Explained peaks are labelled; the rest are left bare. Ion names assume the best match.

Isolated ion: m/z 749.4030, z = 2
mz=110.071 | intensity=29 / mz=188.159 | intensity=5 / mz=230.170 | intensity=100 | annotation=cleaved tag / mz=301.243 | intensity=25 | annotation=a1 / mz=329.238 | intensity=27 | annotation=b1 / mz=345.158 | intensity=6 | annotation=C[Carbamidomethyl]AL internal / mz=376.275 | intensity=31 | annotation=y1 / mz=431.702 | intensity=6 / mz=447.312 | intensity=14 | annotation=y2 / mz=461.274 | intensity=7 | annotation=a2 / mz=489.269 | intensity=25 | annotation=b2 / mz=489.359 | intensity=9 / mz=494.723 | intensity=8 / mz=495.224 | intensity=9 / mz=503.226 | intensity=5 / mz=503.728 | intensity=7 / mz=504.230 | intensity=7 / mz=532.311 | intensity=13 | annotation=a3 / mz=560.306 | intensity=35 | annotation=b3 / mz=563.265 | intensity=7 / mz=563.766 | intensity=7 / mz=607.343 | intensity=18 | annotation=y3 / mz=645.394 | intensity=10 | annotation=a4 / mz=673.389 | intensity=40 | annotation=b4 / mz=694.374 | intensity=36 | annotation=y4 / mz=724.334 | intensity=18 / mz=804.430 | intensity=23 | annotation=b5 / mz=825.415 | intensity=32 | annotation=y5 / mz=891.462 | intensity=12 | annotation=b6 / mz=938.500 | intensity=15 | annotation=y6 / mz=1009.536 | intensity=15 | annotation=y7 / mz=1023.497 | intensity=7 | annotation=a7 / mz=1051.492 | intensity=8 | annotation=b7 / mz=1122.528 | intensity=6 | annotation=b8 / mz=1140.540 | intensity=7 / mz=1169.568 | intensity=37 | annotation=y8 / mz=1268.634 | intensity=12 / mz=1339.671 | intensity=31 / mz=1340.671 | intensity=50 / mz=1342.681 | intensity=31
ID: [TMT6plex]-VC[Carbamidomethyl]ALMSC[Carbamidomethyl]AK[TMT6plex] (prob. 99%)
Modified residues: a TMT 6/10/11-plex tag on the N-terminus, carbamidomethylation on C2, carbamidomethylation on C7 and a TMT 6/10/11-plex tag on K9
Molecular formula: C57[13C]8H114N14[15N]2O17S3
Share of listed intensity explained: 69%
Protein: Aldo-keto reductase family 1 member B1 (Akr1b1, P45376)
Neutral mass: 1496.791 Da
Order not fixed by the main ion series: none

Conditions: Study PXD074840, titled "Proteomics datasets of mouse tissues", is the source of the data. This sample is of Mus musculus origin. Recorded for this sample: strain: C57BL/6N; sex: male and female mixed in TMT set. For digestion, trypsin was used. The peptide ions were fragmented by HCD; the mass spectrometer was Orbitrap Exploris 240.